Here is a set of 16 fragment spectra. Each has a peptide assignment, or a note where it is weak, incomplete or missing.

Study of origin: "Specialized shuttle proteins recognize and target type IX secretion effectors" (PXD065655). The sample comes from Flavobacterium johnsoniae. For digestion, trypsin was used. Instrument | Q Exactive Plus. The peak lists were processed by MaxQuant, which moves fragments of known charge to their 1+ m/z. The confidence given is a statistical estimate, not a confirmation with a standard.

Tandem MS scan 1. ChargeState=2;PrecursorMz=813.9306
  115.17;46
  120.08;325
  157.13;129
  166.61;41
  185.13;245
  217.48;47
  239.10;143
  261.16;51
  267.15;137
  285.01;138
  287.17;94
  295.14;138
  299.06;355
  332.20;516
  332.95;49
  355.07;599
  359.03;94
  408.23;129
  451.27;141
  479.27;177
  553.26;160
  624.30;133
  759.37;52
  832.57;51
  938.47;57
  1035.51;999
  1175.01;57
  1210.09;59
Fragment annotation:
553.26	y4+
624.30	y5+
1035.51	y9+
185.13	b2+
332.20	b3+
479.27	b4+
157.13	a2+
451.27	a4+
261.16	internal IF
267.15	internal FF-CO
295.14	internal FF
120.08	immonium F
Putative peptide: AIFFLPSNLAYGE[Carbamidomethyl]K
Confidence in the match: medium, 70%
Lower-ranked matches: none close
Precursor neutral mass: 1625.847 Da

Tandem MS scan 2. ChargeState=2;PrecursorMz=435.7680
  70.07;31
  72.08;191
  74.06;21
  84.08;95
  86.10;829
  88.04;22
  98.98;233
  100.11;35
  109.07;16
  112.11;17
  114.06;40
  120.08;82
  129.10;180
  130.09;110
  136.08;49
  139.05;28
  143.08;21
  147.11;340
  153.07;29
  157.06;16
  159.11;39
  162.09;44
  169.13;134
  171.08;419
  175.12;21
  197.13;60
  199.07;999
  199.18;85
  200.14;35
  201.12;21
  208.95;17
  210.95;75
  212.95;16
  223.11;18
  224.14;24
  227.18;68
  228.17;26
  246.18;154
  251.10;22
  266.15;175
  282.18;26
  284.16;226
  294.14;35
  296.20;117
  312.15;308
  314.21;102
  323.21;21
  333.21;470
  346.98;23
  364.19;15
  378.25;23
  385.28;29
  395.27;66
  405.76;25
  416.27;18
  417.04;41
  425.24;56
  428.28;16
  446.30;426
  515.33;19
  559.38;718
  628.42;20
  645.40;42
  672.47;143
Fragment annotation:
147.11	y1+
246.18	y2+
333.21	y3+
446.30	y4+
559.38	y5+
672.47	y6+
199.07	b2+
312.15	b3+
425.24	b4+
129.10	y1-H2O+
130.09	y1-NH3+
228.17	y2-H2O+
428.28	y4-H2O+
294.14	b3-H2O+
114.06	a1+
171.08	a2+
284.16	a3+
199.18	internal LL-CO
201.12	internal IS
227.18	internal LL
296.20	internal LIS-H2O
314.21	internal LIS
72.08	immonium V
84.08	immonium K-NH3
86.10	immonium L/I
88.04	immonium D
Putative peptide: [Delta:H(2)C(2)]-DGLLISVK
Confidence in the match: medium, 80%
Lower-ranked matches: none close
Precursor neutral mass: 869.521 Da

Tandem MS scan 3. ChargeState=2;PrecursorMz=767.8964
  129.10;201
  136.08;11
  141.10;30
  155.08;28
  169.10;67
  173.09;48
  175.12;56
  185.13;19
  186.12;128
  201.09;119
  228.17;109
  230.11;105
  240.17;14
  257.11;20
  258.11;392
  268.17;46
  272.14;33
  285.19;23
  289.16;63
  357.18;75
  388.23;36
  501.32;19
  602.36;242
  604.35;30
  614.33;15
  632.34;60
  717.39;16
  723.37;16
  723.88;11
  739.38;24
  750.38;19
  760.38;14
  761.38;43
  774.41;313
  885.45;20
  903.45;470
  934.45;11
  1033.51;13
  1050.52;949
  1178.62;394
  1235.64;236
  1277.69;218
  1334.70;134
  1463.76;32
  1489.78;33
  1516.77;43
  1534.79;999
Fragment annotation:
175.12	y1+
289.16	y2+
388.23	y3+
501.32	y4+
602.36	y5+
717.39	y6+
774.41	y7+
903.45	y8+
1050.52	y9+
1178.62	y10+
1277.69	y11+
1463.76	y12+
258.11	b2+
357.18	b3+
632.34	b5+
761.38	b6+
272.14	y2-NH3+
885.45	y8-H2O+
614.33	b5-H2O+
230.11	a2+
1534.79	prec+
228.17	internal VK
Putative peptide: AE[Carbamidomethyl]VKFEGDTLVNR
Confidence in the match: low, 45%
Lower-ranked matches: [Carbamidomethyl]-AEVKFEGDTLVNR - very low, 30%
Precursor neutral mass: 1533.778 Da

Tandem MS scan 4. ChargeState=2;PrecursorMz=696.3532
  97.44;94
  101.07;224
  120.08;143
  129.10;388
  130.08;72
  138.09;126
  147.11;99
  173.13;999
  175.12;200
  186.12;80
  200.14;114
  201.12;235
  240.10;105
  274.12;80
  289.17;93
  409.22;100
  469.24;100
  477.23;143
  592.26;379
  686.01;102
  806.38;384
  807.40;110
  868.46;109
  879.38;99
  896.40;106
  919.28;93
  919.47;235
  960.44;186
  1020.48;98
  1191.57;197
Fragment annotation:
147.11	y1+
477.23	y4+
592.26	y5+
806.38	y7+
919.47	y8+
1191.57	y11+
201.12	b2+
129.10	y1-H2O+
173.13	a2+
101.07	immonium Q
Putative peptide: TVSGQLTIN[Deamidated]DSQK
Confidence in the match: fairly high, 95%
Lower-ranked matches: none close
Modifications: deamidation on N9 | Elemental formula: C57H98N16O24 | Source protein: Aminopeptidase N (SAMN05444388_11055, A0A1M5SNZ2) | Precursor neutral mass: 1390.692 Da | Order not shown by the fragments: T1-V2, S3-Q5, T7-I8, D10-Q12

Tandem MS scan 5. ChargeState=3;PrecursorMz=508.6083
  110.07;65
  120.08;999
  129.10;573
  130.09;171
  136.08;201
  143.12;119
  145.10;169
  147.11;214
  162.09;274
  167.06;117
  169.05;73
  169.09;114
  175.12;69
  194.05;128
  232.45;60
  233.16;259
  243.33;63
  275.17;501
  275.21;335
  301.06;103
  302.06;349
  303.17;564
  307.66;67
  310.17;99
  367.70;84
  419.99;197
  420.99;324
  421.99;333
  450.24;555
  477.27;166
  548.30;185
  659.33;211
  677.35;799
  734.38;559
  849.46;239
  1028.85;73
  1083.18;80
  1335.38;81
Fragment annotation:
147.11	y1+
275.21	y2+
477.27	y4+
548.30	y5+
677.35	y6+
303.17	b2+
450.24	b3+
734.38	b6+
129.10	y1-H2O+
130.09	y1-NH3+
659.33	y6-H2O+
275.17	a2+
120.08	immonium F
136.08	immonium Y
Putative peptide: [Delta:H(2)C(2)]-IYFLNGIEASDKK
Confidence in the match: fairly high, 90%
Lower-ranked matches: none close
Modifications: an acetaldehyde adduct on the N-terminus | Source protein: Tetratricopeptide repeat-containing protein (SAMN05444388_1117, A0A1M5T6F1) | Precursor neutral mass: 1522.803 Da | Order not shown by the fragments: I1-Y2, L4-G6, S10-D11

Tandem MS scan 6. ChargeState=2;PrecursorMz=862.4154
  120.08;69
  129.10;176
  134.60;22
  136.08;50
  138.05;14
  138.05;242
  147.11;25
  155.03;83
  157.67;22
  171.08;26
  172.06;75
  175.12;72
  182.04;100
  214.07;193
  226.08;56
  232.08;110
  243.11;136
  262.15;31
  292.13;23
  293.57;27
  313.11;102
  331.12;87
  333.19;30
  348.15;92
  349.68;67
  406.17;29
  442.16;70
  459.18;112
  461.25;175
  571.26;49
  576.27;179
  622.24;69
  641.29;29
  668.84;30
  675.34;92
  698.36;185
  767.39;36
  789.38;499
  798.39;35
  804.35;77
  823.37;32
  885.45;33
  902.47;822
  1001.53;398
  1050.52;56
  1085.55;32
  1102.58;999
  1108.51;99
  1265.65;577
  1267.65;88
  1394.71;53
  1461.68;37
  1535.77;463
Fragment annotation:
175.12	y1+
262.15	y2+
333.19	y3+
461.25	y4+
576.27	y5+
675.34	y6+
789.38	y7+
902.47	y8+
1001.53	y9+
1102.58	y10+
1265.65	y11+
331.12	b3+
459.18	b4+
622.24	b5+
885.45	y8-NH3+
1085.55	y10-NH3+
313.11	b3-H2O+
442.16	b4-NH3+
804.35	b7-H2O+
243.11	internal NQ
292.13	internal QY
406.17	internal NQY
136.08	immonium Y
Putative peptide: N[Deamidated]TNQYTVLNVDQASR
Confidence in the match: medium, 70%
Lower-ranked matches: NTN[Deamidated]QYTVLNVDQASR - very low, 25%
Precursor neutral mass: 1722.816 Da

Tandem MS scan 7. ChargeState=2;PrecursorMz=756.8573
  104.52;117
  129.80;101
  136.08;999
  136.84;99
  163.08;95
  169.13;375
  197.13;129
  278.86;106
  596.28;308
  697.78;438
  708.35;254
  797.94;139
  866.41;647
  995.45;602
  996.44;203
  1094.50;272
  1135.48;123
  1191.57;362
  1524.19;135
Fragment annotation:
708.35	y7+
866.41	y9+
995.45	y10+
1094.50	y11+
1191.57	y12+
596.28	y12++
169.13	internal PV-CO
197.13	internal PV
136.08	immonium Y
Putative peptide: SAYPVESAGQGAYGR
Confidence in the match: fairly high, 90%
Lower-ranked matches: none close
Modifications: none | Elemental formula: C65H97N19O23 | Source protein: Aminopeptidase N-like protein peptidase family M1 (Fjoh_3437, A5FEB2) | Precursor neutral mass: 1511.700 Da | Peptide ends: one end was not made by the enzyme | Order not shown by the fragments: S1-Y3, S7-A8, G9-R15

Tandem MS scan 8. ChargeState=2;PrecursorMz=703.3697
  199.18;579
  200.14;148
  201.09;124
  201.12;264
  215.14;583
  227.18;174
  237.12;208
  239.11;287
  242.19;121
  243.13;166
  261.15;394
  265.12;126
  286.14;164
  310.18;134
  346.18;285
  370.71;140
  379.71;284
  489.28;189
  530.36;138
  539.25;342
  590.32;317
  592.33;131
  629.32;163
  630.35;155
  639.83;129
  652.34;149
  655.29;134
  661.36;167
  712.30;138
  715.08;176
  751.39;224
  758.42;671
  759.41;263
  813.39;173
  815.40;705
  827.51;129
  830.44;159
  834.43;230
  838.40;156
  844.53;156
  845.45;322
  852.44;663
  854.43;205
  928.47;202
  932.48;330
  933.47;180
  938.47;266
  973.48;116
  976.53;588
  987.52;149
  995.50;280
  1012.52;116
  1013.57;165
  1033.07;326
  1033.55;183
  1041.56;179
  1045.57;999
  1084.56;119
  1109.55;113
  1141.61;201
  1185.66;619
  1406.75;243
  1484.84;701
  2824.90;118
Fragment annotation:
539.25	y5+
652.34	y6+
815.40	y7+
928.47	y8+
1041.56	y9+
265.12	b2+
200.14	y2-H2O+
201.12	y2-NH3+
346.18	b3-H2O+
237.12	a2+
Putative peptide: YTVLLYLSSM[Oxidation]AK picked at isotope +1
Confidence in the match: fairly high, 85%
Lower-ranked matches: none close
Modifications: oxidation on M10 | Elemental formula: C65H105N13O19S | Precursor neutral mass: 1404.725 Da (M+1 peak) | Order not shown by the fragments: Y1-T2, S8-K12

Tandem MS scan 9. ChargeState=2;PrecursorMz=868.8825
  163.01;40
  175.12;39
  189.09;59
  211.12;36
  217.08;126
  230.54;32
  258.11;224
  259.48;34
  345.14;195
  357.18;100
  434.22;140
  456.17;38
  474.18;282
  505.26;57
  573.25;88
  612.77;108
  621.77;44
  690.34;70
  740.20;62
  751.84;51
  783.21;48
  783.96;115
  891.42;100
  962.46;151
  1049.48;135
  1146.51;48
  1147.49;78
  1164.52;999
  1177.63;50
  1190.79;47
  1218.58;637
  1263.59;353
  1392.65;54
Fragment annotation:
434.22	y4+
505.26	y5+
690.34	y7+
891.42	y9+
962.46	y10+
1049.48	y11+
1164.52	y12+
1263.59	y13+
217.08	b2+
345.14	b3+
474.18	b4+
573.25	b5+
1146.51	y12-H2O+
1147.49	y12-NH3+
751.84	y15-H2O++
456.17	b4-H2O+
189.09	a2+
258.11	internal EQ
357.18	internal QEV
Putative peptide: SEQEVN[Deamidated]SASNANAGTEK
Confidence in the match: high, 99%
Lower-ranked matches: none close
Modifications: deamidation on N6 | Elemental formula: C67H109N21O33 | Source protein: Peptidase M1 membrane alanine aminopeptidase domain-containing protein (SAMN05444388_104142, A0A1M5MDU4) | Precursor neutral mass: 1735.750 Da | Order not shown by the fragments: S1-E2, S9-N10, A11-N12, G14-K17

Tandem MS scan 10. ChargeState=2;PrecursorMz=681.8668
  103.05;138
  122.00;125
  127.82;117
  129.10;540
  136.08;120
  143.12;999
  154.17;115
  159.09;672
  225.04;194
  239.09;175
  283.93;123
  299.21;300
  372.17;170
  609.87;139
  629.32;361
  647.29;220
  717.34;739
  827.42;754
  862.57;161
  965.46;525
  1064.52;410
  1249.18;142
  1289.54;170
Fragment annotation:
965.46	y7+
1064.52	y8+
299.21	b3+
129.10	y1-H2O+
159.09	immonium W
Putative peptide: KVAVC[Carbamidomethyl]DWMILK
Confidence in the match: low, 60%
Lower-ranked matches: none close
Precursor neutral mass: 1361.719 Da

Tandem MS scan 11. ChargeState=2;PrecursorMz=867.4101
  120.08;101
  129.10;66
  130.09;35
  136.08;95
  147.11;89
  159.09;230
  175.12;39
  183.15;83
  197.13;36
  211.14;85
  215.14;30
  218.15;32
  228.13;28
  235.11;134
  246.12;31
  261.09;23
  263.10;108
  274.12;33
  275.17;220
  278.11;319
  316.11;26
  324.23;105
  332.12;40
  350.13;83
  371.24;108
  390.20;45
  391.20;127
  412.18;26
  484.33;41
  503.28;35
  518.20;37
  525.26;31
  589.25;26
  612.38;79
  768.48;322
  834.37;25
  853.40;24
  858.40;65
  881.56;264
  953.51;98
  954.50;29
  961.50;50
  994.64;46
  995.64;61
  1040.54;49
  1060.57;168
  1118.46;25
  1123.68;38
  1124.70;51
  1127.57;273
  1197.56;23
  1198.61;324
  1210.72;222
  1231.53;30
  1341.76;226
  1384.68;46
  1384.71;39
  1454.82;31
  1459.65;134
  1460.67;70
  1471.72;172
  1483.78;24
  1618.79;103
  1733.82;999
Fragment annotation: no ion series assigned
Putative peptide: unidentified
Precursor neutral mass: 1732.806 Da

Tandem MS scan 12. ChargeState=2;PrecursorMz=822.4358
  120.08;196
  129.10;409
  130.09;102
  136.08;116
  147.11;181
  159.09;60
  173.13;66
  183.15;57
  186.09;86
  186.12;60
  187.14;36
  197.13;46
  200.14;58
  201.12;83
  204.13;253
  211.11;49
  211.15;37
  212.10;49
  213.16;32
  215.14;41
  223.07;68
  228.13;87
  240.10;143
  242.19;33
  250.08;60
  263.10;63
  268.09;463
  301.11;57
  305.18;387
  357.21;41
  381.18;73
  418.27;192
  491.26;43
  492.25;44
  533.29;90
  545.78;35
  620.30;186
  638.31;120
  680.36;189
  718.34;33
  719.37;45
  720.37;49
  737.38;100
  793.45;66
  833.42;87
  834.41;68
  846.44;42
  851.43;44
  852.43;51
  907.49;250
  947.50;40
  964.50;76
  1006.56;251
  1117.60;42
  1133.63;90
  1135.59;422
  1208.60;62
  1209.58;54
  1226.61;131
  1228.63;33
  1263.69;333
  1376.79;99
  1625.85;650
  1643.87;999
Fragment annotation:
147.11	y1+
204.13	y2+
418.27	y4+
228.13	b2+
720.37	b6+
834.41	b7+
1226.61	b10+
129.10	y1-H2O+
130.09	y1-NH3+
186.12	y2-H2O+
793.45	y7-NH3+
907.49	y8-NH3+
211.11	b2-NH3+
1208.60	b10-H2O+
1209.58	b10-NH3+
200.14	a2+
1643.87	prec+
492.25	internal TYLN
136.08	immonium Y
Putative peptide: NLN[Deamidated]TYLNYTKTLGK
Confidence in the match: low, 60%
Lower-ranked matches: NLNTYLN[Deamidated]YTKTLGK - very low, 5%
Precursor neutral mass: 1642.857 Da

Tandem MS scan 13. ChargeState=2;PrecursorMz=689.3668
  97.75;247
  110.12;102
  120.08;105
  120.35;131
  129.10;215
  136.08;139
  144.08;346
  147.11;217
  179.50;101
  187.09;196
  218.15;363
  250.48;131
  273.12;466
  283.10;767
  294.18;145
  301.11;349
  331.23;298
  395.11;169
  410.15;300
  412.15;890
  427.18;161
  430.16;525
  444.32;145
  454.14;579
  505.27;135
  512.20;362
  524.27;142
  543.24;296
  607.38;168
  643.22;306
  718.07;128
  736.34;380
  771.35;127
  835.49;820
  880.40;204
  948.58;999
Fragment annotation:
147.11	y1+
218.15	y2+
331.23	y3+
444.32	y4+
607.38	y5+
835.49	y7+
948.58	y8+
301.11	b3+
430.16	b4+
543.24	b5+
771.35	b7+
129.10	y1-H2O+
283.10	b3-H2O+
412.15	b4-H2O+
273.12	a3+
505.27	internal LVEY
136.08	immonium Y
Putative peptide: [Formyl]-GNTELVEYLIAK
Confidence in the match: fairly high, 90%
Lower-ranked matches: none close
Modifications: formylation on the N-terminus | Elemental formula: C62H100N14O21 | Source protein: Ankyrin (Fjoh_4067, A5FCJ6) | Precursor neutral mass: 1376.719 Da | Order not shown by the fragments: G1-T3, V6-E7

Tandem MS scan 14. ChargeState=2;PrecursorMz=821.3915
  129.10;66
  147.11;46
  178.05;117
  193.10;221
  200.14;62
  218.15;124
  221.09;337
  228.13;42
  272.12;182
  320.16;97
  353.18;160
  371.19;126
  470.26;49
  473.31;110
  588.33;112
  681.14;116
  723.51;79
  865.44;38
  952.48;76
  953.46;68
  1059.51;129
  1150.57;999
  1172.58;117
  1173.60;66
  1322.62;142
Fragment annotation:
147.11	y1+
218.15	y2+
473.31	y5+
588.33	y6+
865.44	y8+
952.48	y9+
1150.57	y11+
1322.62	y13+
221.09	b2+
320.16	b3+
129.10	y1-H2O+
200.14	y2-H2O+
193.10	a2+
272.12	internal VGD
371.19	internal N[Deamidated]GVV
Putative peptide: GYVGDPTSNYN[Deamidated]GVVAK
Confidence in the match: fairly high, 95%
Lower-ranked matches: none close
Modifications: deamidation on N11 | Elemental formula: C72H108N18O26 | Precursor neutral mass: 1640.768 Da | Order not shown by the fragments: G1-Y2, G4-D5, P6-T7, N9-Y10, G12-V14

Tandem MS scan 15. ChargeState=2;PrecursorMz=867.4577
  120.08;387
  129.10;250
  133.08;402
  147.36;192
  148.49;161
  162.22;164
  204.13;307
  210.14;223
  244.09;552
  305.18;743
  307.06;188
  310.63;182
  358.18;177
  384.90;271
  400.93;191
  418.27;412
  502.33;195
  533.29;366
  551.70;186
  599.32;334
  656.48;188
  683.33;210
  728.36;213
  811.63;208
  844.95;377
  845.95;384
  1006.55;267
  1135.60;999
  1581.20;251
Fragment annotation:
204.13	y2+
305.18	y3+
533.29	y5+
1006.55	y9+
728.36	b6+
129.10	y1-H2O+
120.08	immonium F
Putative peptide: KENN[Deamidated]QIVFQVIDTGK
Confidence in the match: low, 40%
Lower-ranked matches: KEN[Deamidated]NQIVFQVIDTGK - very low, 30%; KENNQ[Deamidated]IVFQVIDTGK - very low, 5%
Precursor neutral mass: 1732.901 Da

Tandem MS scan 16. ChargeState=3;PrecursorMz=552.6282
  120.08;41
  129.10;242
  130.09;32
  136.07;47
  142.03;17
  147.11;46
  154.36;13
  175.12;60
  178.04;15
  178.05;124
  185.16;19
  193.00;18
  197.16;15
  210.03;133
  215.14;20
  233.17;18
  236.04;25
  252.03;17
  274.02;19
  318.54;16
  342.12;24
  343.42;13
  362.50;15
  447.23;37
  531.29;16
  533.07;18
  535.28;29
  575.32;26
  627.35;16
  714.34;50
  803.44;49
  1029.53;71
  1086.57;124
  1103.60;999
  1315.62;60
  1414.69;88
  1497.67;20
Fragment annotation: no ion series assigned
Putative peptide: unassigned
Precursor neutral mass: 1654.863 Da